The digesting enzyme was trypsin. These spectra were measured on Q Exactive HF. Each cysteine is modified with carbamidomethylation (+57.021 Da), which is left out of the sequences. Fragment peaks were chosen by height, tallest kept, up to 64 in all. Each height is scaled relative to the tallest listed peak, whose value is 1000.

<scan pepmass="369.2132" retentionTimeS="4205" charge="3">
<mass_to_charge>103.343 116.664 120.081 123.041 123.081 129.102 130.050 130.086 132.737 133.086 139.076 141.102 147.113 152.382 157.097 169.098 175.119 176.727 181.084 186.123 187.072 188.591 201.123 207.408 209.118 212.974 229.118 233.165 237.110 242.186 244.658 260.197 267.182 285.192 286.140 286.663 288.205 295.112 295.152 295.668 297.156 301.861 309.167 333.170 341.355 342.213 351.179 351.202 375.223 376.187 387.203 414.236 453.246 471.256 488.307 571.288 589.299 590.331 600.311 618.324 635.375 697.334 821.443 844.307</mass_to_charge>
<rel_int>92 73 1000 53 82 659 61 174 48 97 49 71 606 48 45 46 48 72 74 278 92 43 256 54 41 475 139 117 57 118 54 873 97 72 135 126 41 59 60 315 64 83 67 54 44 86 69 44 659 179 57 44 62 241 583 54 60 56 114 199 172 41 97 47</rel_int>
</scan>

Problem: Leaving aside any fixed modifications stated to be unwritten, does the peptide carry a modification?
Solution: No, there is none to report.

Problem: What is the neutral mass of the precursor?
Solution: The value is 1104.618 Da, the product of (m/z − 1.00728) and 3.

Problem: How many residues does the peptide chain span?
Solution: 10 residues.

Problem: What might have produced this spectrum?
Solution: GKVGEFLDLK
Match confidence: almost certain
Not ruled out: none

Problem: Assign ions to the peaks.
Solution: 120.08 (immonium F), 260.20 (y2), 129.10 (y1-H2O), 375.22 (y3), 147.11 (y1), 488.31 (y4), 186.12 (b2), 201.12 (LD-CO internal), 471.26 (b5), 618.32 (b6), 376.19 (FLD internal), 130.09 (y1-NH3), 635.38 (y5), 229.12 (LD internal), 286.14 (VGE internal), 242.19 (y2-H2O), 600.31 (b6-H2O), 821.44 (y7), 267.18 (b3-H2O), 187.07 (GE internal), 342.21 (b4), 285.19 (b3), 453.25 (b5-H2O), 590.33 (a6), 244.66 (y4^2), 169.10 (b2-NH3), 157.10 (VG internal), 414.24 (KVGE internal)